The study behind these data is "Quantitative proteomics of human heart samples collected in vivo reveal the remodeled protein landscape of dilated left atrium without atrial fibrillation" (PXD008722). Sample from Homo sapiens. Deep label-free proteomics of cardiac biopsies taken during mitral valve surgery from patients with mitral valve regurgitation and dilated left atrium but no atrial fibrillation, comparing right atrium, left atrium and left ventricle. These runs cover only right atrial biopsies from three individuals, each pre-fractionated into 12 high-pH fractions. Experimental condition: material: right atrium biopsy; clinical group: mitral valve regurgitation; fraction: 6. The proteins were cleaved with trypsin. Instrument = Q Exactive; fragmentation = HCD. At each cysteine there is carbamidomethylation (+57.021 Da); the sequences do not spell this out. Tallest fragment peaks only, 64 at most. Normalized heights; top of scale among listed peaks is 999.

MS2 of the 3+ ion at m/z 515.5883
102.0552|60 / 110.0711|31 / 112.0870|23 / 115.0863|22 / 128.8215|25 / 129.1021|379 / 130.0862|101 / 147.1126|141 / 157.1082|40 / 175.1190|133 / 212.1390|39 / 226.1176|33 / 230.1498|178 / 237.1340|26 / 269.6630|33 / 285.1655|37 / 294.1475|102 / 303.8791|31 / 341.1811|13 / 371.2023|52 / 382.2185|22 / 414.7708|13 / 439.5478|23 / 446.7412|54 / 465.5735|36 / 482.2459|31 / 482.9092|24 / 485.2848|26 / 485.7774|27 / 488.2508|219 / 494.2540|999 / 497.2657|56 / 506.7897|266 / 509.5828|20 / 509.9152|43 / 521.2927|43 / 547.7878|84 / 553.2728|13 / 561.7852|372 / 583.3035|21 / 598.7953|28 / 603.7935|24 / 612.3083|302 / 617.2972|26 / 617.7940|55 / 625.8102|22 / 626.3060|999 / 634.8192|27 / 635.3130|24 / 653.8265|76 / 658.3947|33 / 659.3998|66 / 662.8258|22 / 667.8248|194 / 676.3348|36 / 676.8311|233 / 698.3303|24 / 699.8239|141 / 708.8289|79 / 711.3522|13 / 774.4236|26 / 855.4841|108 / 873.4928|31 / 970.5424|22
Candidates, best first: {"RQPRPQETEEM[Oxidation]K": "near certain, 99%"}
Modifications: oxidation on M11 | Formula: C62H105N21O23S | Monoisotopic mass: 1543.7413 Da | Precursor mass error: +1.2 ppm | Share of listed intensity explained: 60% | Bonds covered: 8 of 11 | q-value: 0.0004
Fragment matches:
ion	m/z
immonium E	102.0552
immonium R-NH3	112.0870
y(1)-H2O	129.1021
y(1)-NH3	130.0862
y(1)	147.1126
y(2)-CH4SO	230.1498
b(4)++	269.6630
b(2)	285.1655
y(2)	294.1475
b(3)	382.2185
b(7)++	446.7412
prec-CH4SO+++	494.2540
b(8)++	497.2657
prec-H2O+++	509.5828
prec-NH3+++	509.9152
b(4)-NH3	521.2927
b(9)-NH3++	553.2728
b(9)++	561.7852
b(10)-H2O++	617.2972
b(10)-NH3++	617.7940
b(10)++	626.3060
b(11)++	699.8239